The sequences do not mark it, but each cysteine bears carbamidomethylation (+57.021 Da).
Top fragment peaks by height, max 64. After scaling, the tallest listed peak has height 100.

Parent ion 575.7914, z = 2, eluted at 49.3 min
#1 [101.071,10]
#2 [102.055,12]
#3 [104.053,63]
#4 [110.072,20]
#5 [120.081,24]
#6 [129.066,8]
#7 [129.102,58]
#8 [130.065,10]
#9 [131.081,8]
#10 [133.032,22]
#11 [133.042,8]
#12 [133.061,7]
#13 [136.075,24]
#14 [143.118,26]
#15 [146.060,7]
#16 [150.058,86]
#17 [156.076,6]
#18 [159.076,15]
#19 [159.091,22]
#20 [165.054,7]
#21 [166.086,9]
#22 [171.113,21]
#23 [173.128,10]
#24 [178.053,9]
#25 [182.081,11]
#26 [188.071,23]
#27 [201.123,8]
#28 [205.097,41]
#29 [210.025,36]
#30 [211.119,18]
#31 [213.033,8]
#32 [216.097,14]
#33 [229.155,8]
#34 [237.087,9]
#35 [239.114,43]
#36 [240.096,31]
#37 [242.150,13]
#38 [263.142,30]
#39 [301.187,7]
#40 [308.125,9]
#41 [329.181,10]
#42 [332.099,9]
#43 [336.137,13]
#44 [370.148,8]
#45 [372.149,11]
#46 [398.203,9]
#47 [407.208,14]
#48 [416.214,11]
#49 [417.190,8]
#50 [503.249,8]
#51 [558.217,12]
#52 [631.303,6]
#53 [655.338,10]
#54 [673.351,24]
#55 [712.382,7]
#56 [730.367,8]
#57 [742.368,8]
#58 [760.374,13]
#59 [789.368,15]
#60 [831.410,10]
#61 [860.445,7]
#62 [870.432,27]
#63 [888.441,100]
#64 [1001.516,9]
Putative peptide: TGTKDAVSAGLM
How sure: very strong
PTMs: none
Formula: C47H83N13O18S
Calculated mass: 1149.5700 Da
Explained intensity: 39%
Backbone bonds with an ion: 6 of 11
Protein: Perilipin-4 (PLIN4, Q96Q06)
Residues: 1024-1035
Taxon: Homo sapiens
Precursor neutral mass: 1149.568 Da
Specificity: one end was not made by the enzyme
Order not shown by the fragments: T1-G2, T3-D5, A6-V7, S8-A9
Matched peaks:
| m/z | ion |
|---|---|
| 150.06 | y1 |
| 263.14 | y2 |
| 159.08 | b2 |
| 503.25 | b5 |
| 673.35 | b7 |
| 416.21 | b9^2 |
| 888.44 | b10 |
| 1001.52 | b11 |
| 655.34 | b7-H2O |
| 742.37 | b8-H2O |
| 407.21 | b9-H2O^2 |
| 870.43 | b10-H2O |
| 131.08 | a2 |
| 860.45 | a10 |
| 216.10 | int. SAG |
| 242.15 | int. AGL |
| 329.18 | int. AVSA |
| 104.05 | imm. M |

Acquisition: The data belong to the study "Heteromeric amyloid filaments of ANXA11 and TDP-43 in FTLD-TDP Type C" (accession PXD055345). The sample was obtained from Homo sapiens. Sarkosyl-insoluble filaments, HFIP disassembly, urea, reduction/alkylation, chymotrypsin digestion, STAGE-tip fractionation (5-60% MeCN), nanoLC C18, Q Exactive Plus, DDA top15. Recorded for this sample: material: prefrontal cortex, sarkosyl-insoluble filament extract; clinical group: FTLD-TDP type C; extract: sarkosyl-insoluble, chymotrypsin digest; fraction: 1. Digested with chymotrypsin. Precursors were fragmented using HCD; instrument: Q Exactive Plus.